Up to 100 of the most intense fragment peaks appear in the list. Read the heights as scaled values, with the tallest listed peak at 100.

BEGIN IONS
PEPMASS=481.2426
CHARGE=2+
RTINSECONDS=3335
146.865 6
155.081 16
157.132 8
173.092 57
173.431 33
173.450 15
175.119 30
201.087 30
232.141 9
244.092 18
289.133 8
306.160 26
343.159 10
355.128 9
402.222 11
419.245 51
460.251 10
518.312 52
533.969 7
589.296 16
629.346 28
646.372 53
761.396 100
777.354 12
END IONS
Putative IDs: {"AEDQVLMR": 0.99}
Modifications: none
Elemental formula: C39H68N12O14S
Monoisotopic mass: 960.4699 Da
Cleavages seen: 6 of 7
From protein: Dynein axonemal heavy chain 17 (Dnah17, Q69Z23)
Organism: Mus musculus
Assignments:
761.40 y6
173.09 a2
646.37 y5
518.31 y4
419.25 y3
201.09 b2
175.12 y1
629.35 y5-NH3
306.16 y2
244.09 int. DQ
402.22 y3-NH3
343.16 int. DQV
289.13 y2-NH3

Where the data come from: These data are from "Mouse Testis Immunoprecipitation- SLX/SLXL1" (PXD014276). In terms of species, the sample is from Mus musculus. The sample: material: testis lysate; treatment: SLX/SLXL1 antibody immunoprecipitation. Digestion protease: trypsin. Fragmentation mode: HCD.